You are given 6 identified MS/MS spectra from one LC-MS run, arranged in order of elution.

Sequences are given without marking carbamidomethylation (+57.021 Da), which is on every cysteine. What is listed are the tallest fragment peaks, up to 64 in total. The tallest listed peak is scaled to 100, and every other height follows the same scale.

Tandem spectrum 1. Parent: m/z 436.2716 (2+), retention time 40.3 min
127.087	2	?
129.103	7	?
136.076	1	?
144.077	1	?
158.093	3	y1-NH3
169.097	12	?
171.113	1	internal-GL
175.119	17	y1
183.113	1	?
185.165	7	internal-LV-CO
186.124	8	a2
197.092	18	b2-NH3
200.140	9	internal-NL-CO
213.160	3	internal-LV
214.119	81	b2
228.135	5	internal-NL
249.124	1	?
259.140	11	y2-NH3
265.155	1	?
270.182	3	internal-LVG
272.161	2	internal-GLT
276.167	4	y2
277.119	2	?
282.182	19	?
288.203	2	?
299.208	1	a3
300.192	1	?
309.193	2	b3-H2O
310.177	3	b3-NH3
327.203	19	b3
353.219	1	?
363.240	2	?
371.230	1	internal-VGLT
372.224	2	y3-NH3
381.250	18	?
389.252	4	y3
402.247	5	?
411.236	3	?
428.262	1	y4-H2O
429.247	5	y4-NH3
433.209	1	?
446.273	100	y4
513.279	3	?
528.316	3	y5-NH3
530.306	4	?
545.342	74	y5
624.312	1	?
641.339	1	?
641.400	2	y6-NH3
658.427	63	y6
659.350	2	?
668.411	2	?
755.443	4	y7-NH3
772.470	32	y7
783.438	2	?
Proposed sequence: VNLVGLTR (high)

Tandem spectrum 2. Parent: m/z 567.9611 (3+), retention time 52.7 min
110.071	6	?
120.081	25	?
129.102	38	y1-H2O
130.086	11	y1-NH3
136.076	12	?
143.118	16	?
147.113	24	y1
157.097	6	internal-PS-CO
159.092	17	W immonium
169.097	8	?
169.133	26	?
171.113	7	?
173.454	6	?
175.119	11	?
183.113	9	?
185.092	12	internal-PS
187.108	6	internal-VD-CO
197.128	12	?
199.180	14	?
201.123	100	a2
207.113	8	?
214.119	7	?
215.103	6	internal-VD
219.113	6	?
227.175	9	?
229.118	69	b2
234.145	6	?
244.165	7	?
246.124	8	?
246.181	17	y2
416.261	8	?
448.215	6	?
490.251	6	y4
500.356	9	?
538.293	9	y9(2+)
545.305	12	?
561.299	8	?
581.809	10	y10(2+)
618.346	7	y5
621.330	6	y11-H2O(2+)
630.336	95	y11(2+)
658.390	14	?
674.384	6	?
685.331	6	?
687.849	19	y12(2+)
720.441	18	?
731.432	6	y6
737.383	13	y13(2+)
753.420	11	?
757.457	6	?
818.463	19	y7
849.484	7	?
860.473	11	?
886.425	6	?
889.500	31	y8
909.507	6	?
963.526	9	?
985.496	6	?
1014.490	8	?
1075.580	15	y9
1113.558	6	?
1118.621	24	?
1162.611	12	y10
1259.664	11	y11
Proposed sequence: VEVDPSWASLKDEVK (high)

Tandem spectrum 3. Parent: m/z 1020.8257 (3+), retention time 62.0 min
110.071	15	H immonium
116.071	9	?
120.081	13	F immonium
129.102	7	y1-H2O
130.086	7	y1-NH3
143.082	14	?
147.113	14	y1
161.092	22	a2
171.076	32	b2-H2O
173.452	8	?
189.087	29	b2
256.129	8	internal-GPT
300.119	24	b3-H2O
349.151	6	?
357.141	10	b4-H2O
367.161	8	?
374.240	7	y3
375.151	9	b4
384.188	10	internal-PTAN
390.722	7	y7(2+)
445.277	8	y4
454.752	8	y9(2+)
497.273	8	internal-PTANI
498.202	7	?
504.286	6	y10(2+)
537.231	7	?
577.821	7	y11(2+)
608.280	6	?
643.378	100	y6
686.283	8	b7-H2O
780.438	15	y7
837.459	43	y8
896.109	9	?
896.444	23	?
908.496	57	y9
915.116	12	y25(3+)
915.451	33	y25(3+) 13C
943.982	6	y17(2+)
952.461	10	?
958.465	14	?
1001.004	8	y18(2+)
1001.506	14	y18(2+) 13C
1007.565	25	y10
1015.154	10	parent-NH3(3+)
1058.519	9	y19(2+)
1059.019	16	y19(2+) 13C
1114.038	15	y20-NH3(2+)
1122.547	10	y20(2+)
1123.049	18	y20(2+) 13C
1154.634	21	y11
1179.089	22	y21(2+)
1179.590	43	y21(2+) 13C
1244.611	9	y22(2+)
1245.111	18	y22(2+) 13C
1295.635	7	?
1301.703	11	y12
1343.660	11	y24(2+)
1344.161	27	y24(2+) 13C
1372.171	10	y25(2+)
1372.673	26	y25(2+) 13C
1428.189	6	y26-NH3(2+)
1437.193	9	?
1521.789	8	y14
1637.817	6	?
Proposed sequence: STEGPTMLQDNHIDGYFFVAGHPTANIK (high)

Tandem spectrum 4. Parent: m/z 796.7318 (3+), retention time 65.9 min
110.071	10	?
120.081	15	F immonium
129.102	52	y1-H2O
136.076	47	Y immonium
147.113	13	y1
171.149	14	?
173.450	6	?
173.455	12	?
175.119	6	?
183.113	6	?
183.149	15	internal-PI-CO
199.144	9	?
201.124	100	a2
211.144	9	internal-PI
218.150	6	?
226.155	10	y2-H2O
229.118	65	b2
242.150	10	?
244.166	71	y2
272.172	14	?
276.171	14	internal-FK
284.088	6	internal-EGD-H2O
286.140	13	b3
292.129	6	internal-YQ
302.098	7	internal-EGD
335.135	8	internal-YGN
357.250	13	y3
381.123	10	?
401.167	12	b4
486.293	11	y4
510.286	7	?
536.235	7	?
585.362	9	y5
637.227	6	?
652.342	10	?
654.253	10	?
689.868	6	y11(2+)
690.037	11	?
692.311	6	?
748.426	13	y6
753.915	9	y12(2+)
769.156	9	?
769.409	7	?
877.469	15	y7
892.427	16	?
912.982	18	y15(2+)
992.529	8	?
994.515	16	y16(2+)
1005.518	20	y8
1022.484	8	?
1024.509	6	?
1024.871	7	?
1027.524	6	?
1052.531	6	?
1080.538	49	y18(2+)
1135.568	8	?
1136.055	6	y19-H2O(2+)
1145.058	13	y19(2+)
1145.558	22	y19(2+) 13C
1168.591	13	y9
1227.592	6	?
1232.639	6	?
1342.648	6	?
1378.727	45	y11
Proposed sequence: VEGDYGNFKPIYQEYVELPK (high)

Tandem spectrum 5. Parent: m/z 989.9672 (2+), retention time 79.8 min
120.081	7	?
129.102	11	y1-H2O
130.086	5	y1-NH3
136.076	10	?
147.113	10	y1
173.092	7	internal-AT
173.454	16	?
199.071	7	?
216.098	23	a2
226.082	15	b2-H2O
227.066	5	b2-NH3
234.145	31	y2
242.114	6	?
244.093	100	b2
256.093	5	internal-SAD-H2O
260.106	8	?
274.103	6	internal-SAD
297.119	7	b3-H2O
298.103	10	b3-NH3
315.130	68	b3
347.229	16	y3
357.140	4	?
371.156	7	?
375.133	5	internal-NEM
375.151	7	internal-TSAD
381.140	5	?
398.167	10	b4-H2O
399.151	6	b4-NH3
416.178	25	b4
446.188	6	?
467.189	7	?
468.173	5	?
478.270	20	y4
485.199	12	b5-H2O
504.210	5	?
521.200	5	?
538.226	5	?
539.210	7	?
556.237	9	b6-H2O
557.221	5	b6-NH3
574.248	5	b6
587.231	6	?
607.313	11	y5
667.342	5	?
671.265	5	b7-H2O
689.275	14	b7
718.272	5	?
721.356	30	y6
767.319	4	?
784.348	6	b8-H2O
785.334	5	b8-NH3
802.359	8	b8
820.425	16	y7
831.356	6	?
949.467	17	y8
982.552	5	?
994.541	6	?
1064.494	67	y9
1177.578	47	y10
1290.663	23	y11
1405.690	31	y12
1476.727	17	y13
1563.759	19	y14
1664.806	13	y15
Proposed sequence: NEATSADLIDEVNEMISK (high)

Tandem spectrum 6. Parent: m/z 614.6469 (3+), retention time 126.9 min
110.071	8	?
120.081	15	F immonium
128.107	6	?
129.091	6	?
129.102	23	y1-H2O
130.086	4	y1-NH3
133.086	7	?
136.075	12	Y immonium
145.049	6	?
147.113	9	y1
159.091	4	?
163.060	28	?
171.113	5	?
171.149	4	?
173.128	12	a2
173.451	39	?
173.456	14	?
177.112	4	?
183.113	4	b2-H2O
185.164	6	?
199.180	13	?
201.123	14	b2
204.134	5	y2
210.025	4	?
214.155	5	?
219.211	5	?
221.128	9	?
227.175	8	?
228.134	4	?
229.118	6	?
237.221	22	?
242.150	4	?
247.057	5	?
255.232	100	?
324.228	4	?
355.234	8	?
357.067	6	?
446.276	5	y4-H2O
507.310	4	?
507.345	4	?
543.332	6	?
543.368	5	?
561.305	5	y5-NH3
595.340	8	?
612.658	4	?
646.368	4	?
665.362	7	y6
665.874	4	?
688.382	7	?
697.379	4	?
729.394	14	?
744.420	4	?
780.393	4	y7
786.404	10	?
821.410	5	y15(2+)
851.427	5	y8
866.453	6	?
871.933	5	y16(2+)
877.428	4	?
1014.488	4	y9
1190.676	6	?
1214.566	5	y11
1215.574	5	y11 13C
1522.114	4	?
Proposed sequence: VTGEIKAEYADSNFLGK (high)

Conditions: Organisms in this study: Sulfurospirillum multivorans and Sulfurospirillum cavolei NBRC 109482. Proteomics of Sulfurospirillum multivorans and Sulfurospirillum cavolei to study fermentative hydrogen production. Cells were grown on pyruvate alone (fermentation) or pyruvate with fumarate as electron acceptor (respiration), and their proteomes were compared to identify the hydrogenase and enzymes involved in fermentation. Sample details: material: cells; extract: crude extract, short SDS gel cleanup. Protease: trypsin. Fragment spectra were generated by HCD and measured on Orbitrap Fusion.